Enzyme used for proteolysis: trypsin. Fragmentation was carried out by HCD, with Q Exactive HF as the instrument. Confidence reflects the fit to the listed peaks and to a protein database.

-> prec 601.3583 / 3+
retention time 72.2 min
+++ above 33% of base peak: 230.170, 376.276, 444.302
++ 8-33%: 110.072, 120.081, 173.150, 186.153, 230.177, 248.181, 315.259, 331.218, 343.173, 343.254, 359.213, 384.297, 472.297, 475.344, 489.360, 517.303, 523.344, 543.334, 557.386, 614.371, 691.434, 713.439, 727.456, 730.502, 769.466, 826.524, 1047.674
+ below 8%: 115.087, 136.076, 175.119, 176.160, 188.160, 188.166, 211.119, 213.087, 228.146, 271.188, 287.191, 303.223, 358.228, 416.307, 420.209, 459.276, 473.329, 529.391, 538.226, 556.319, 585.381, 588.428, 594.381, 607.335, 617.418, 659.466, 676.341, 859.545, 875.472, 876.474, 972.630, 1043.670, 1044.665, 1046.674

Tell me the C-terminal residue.
Lysine, K.

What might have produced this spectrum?
[TMT6plex]-TILPDARDPAFK[TMT6plex]
Probability correct: 0.99

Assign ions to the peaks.
whole tag 230.170, y1 376.276, b2 444.302, y4 691.434, b1 331.218, y7^2+ 517.303, b3 557.386, b5 769.466, int. DAR 343.173, imm(F) 120.081, y2 523.344, y3 594.381, a1 303.223, a2 416.307, a3 529.391, b8^2+ 556.319

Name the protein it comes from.
Lysosome-associated membrane glycoprotein 1 (LAMP1, P11279), residues 308 to 319.

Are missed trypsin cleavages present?
1 (after R7).

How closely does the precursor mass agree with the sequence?
m/z calculated: 601.3574. Resulting error: +1.5 ppm.

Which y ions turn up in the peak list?
y1, y2, y3, y4 and y7.